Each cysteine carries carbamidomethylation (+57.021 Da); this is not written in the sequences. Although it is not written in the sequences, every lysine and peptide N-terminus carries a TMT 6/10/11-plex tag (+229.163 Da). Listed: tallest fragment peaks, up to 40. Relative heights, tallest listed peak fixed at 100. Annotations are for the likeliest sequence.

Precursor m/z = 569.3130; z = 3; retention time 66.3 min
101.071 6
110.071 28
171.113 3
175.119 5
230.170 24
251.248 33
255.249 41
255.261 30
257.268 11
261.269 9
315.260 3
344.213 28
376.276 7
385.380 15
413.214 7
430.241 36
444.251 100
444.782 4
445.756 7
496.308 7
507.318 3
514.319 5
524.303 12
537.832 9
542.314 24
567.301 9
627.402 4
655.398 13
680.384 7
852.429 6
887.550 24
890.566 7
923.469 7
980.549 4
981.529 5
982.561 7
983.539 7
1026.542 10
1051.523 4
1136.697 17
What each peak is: 101.071 immonium Q, 110.071 immonium H, 175.119 y1, 230.170 intact tag, 344.213 b1, 413.214 y4-NH3, 430.241 y4, 514.319 a3, 524.303 b3-H2O, 542.314 b3, 567.301 y5, 627.402 a4, 655.398 b4, 680.384 y6, 852.429 y8, 923.469 y9, 1026.542 b8, 1051.523 y10
First choice: NPTLQAGDIHPASR
Match confidence: confident
Alternatives: none found
Theoretical neutral mass: 1704.9110 Da; Share of listed intensity explained: 40%; Cleavages seen: 9 of 13; From protein: Claudin 2 (A0A3Q2FED5); Order taken from the database: P2-T3, G7-D8, P11-S13

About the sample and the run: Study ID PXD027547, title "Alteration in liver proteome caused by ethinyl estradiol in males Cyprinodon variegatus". Sample origin: Cyprinodon variegatus. The sample: run type: fraction series; material: liver; sex: male; TMT mix: 5 ethinyl estradiol 100 ng/L pools and 5 solvent control (DMSO) pools; time: 7 days exposure. The sample was digested using trypsin. Analysis was carried out on LTQ Orbitrap Elite.